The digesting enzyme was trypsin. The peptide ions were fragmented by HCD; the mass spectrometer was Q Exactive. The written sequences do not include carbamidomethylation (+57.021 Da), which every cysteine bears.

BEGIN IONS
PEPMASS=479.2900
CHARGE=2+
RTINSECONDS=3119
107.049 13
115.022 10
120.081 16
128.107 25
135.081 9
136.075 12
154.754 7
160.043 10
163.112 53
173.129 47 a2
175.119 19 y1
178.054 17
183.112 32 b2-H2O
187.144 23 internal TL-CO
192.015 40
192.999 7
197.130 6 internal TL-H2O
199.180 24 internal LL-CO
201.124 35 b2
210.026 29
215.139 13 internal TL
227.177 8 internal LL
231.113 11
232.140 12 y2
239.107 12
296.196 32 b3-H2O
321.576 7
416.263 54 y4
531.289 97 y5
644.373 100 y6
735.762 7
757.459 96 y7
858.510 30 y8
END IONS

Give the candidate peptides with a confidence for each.
VTLLDAIGR
ID confidence: secure